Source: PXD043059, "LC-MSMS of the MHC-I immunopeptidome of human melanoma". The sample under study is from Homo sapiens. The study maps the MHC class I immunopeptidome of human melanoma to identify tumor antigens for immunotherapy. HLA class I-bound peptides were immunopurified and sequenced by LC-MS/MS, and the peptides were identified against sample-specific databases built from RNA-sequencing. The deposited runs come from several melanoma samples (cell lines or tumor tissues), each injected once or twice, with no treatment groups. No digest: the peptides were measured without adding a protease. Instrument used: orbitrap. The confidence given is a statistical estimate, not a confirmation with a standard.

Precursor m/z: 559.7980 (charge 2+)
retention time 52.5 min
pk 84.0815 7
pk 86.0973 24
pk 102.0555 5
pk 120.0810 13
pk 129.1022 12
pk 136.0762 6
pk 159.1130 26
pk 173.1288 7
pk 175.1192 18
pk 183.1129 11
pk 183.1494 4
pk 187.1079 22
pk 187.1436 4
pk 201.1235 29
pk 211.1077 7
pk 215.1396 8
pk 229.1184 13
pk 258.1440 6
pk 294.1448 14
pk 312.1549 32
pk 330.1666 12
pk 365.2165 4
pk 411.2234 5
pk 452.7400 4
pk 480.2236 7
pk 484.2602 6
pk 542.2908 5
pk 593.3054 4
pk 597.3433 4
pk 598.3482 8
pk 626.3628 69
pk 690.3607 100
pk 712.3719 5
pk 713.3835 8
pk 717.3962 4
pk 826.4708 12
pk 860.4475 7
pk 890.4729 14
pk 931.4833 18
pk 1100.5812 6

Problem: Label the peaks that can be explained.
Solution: 175.12 y1, 480.22 y4, 593.31 y5, 690.36 y6, 890.47 y8, 229.12 b2, 330.17 b3, 626.36 y6-CH4SO, 211.11 b2-H2O, 312.15 b3-H2O, 411.22 b4-H2O, 102.06 a1, 201.12 a2, 86.10 immonium L/I

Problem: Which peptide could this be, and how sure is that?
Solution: EVTVPLGTM[Oxidation]R (0.99)

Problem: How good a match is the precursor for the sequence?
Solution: theoretical_mz=559.7973; error=+1.2 ppm.

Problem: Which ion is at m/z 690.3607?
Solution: The peak at m/z 690.3607 is assigned to y6, which represents the last 6 residues (PLGTMR), charge 1+.

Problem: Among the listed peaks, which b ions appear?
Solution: b2 and b3.